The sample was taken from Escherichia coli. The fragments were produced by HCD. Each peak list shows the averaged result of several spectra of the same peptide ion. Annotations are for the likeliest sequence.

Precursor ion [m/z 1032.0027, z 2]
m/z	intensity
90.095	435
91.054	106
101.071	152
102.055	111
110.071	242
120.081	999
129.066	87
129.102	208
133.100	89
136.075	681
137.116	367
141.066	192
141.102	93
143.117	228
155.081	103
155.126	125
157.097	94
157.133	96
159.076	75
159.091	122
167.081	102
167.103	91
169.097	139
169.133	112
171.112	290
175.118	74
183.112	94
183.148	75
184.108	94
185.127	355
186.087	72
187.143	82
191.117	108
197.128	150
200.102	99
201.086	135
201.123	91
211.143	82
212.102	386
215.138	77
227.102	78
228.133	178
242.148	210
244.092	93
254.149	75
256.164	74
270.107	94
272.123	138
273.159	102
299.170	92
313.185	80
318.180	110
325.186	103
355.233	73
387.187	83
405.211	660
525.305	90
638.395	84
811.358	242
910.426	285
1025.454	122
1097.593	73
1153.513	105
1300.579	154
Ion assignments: 101.071 (imm. Q) | 120.081 (imm. F) | 136.075 (imm. Y) | 143.117 (a2) | 171.112 (b2) | 242.148 (int. AGL) | 272.123 (int. DVG) | 318.180 (b3)
Putative peptide: VAFAGLK(+43.01)FQDVGSFDYGR(+43.01) (low, 60%); something else (low, 40%)